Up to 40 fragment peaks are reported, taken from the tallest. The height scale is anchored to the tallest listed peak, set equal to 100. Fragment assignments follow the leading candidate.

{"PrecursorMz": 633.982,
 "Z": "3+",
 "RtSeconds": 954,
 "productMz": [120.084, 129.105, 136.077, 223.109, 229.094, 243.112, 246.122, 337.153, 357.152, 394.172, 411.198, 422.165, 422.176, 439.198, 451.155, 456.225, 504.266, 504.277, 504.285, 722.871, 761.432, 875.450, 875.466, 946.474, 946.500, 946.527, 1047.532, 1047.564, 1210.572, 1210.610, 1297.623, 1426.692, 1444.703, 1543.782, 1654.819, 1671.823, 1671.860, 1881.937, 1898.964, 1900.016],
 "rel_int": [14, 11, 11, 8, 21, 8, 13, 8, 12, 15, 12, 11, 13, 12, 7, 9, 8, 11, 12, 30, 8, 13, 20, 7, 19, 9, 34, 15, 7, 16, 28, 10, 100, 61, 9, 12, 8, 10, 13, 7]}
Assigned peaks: 136.077 [imm(Y)]; 229.094 [b3+]; 243.112 [int. NQ]; 357.152 [b4+]; 439.198 [b5-NH3+]; 456.225 [b5+]; 504.277 [y4+]; 722.871 [y12++]; 761.432 [y6+]; 875.450 [b16-NH3++]; 875.466 [y7+]; 946.500 [y8+]; 1047.532 [y9+]; 1210.610 [y10+]; 1297.623 [y11+]; 1426.692 [y12-H2O+]; 1444.703 [y12+]; 1543.782 [y13+]; 1654.819 [y14-NH3+]; 1671.823 [y14+]
Peptide call: GGNQVFSYTANKEIRTD
Confidence: 99%
Competing matches: none in contention
Molecular formula: C81H126N24O29; Calculated mass: 1898.9123 Da; Protein match: Polypeptide N-acetylgalactosaminyltransferase 1 (GALNT1, Q10472); Measured neutral mass: 1898.924 Da; Order taken from the database: G1-N3, K12-E13, I14-D17

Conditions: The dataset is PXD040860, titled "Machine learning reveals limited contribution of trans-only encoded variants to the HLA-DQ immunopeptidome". The sample was sourced from Homo sapiens. Recorded for this sample: run type: fraction series; strain: IHW09100; material: HLA-homozygous B lymphoblastoid cells; medium: RPMI with 15% fetal bovine serum and sodium pyruvate; extract: HLA-DQ-bound peptides (SPVL3 antibody affinity eluate); fraction: RP-HPLC fraction 19. Protease treatment was omitted before the peptides were measured. Acquisition was done on TripleTOF 5600.